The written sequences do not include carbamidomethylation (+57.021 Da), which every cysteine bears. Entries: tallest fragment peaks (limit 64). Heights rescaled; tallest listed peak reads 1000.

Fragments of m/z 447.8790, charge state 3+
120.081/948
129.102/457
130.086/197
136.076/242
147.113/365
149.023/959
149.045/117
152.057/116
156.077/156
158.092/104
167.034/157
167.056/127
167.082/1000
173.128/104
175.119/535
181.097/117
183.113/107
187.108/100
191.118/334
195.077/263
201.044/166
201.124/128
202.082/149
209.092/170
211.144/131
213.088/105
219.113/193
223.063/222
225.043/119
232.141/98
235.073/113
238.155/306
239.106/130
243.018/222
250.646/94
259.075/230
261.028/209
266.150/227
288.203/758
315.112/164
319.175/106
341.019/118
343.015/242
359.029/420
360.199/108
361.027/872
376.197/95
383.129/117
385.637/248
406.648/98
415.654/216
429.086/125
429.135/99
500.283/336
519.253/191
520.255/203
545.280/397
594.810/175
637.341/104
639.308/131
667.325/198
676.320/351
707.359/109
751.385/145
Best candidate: EM[Oxidation]SNINHPDIR - firm, 99%
Mods: oxidation on M2; Chemical formula: C54H88N18O20S; Monoisotopic mass: 1340.6143 Da; Precursor mass error: +0.6 ppm; Bonds covered: 5 of 10; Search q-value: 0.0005; Species: Homo sapiens; Measured neutral mass: 1340.615 Da; Residues whose order the peaks leave open: E1-I5, P8-D9
Assigned peaks: 158.092 [y1-17]; 175.119 [y1]; 213.088 [b2-64]; 250.646 [y4(2+)]; 259.075 [b2-18]; 288.203 [y2]; 319.175 [y5(2+)]; 376.197 [y6(2+)]; 500.283 [y4]; 637.341 [y5]; 751.385 [y6]

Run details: Sample origin: Homo sapiens. Conditions of this sample: strain: MOLM-14; material: cells; genotype: NRAS G12C; extract: multiplexed kinase inhibitor bead enrichment. Proteolysis was carried out with trypsin. Measured on Q Exactive HF (HCD).